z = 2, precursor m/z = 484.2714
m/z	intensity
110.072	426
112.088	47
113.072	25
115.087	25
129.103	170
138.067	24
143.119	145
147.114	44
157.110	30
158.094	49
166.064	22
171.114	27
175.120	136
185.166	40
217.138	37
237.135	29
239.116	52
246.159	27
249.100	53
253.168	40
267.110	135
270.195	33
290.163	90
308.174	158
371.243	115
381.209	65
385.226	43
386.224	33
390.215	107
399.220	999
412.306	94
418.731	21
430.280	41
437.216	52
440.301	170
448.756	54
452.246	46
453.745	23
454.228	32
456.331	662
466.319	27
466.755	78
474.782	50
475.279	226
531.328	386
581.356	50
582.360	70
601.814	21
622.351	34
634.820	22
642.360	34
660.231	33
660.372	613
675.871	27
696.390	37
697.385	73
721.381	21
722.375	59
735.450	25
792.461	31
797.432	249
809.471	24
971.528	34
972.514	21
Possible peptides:
- AVHETALAR (confidence 0.99)
PTMs: none
Elemental formula: C41H70N14O13
Monoisotopic mass: 966.5247 Da
Precursor error: +3.7 ppm
Bond coverage: 7 of 8
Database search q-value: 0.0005
Peak labels:
110.072	426	immonium H
112.088	47	immonium R-NH3
113.072	25	unassigned
115.087	25	unassigned
129.103	170	unassigned
138.067	24	unassigned
143.119	145	a2
147.114	44	unassigned
157.110	30	y1-H2O
158.094	49	y1-NH3
166.064	22	unassigned
171.114	27	b2
175.120	136	y1
185.166	40	unassigned
217.138	37	unassigned
237.135	29	internal VH
239.116	52	internal HE-CO
246.159	27	y2
249.100	53	internal HE-H2O
253.168	40	unassigned
267.110	135	internal HE
270.195	33	unassigned
290.163	90	b3-H2O
308.174	158	b3
371.243	115	unassigned
381.209	65	unassigned
385.226	43	unassigned
386.224	33	unassigned
390.215	107	y7-H2O²⁺
399.220	999	y7²⁺
412.306	94	unassigned
418.731	21	unassigned
430.280	41	y4
437.216	52	b4
440.301	170	unassigned
448.756	54	y8²⁺
452.246	46	unassigned
453.745	23	unassigned
454.228	32	unassigned
456.331	662	unassigned
466.319	27	unassigned
466.755	78	unassigned
474.782	50	unassigned
475.279	226	unassigned
531.328	386	y5
581.356	50	unassigned
582.360	70	unassigned
601.814	21	unassigned
622.351	34	unassigned
634.820	22	unassigned
642.360	34	y6-H2O
660.231	33	unassigned
660.372	613	y6
675.871	27	unassigned
696.390	37	unassigned
697.385	73	unassigned
721.381	21	unassigned
722.375	59	unassigned
735.450	25	unassigned
792.461	31	unassigned
797.432	249	y7
809.471	24	unassigned
971.528	34	unassigned
972.514	21	unassigned

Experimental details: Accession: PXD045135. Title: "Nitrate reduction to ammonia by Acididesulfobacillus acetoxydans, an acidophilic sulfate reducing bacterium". Species: Acididesulfobacillus acetoxydans. The sample: strain: DSM 29876; material: cells; medium: anoxic basal medium with glycerol and yeast extract; time: mid-exponential phase; treatment: sulfate as electron acceptor (20 mM sulfate). Cleaved with trypsin. Peptides were fragmented with HCD and the spectra were recorded on Orbitrap Exploris 480.